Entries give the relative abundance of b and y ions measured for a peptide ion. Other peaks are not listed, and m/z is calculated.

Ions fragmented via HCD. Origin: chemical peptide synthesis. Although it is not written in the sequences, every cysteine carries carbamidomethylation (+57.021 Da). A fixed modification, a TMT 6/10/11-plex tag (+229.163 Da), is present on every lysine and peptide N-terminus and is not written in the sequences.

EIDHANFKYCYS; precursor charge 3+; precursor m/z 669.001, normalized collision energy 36
269.113 3 y2
359.213 7 b1
362.695 56 b4++
398.214 15 b5++
429.144 1 y3
455.235 27 b6++
528.769 7 b7++
587.324 100 b3
707.398 9 b8++
709.840 1 y9++
724.383 14 b4
788.930 3 b9++
795.420 4 b5
868.945 1 b10++
909.463 3 b6
949.465 9 y5
950.477 3 b11++
1056.531 3 b7
1096.533 7 y6
1210.576 10 y7
1281.614 4 y8

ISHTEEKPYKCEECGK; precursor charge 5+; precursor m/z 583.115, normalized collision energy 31
217.152 2 y2++
284.176 40 b3++
297.168 3 y3++
334.700 22 b4++
343.254 50 b1
376.276 38 y1
399.221 10 b5++
428.583 8 b7+++
430.286 100 b2
433.297 73 y2
463.743 12 b6++
567.345 26 b3
593.328 44 y3

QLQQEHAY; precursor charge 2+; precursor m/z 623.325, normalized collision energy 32
182.081 4 y1
253.118 4 y2
358.229 9 b1
390.177 14 y3
471.313 12 b2
497.269 90 b6++
519.220 2 y4
532.788 32 b7++
599.371 27 b3
647.278 2 y5
727.430 32 b4
856.473 100 b5
888.421 2 y7
993.531 3 b6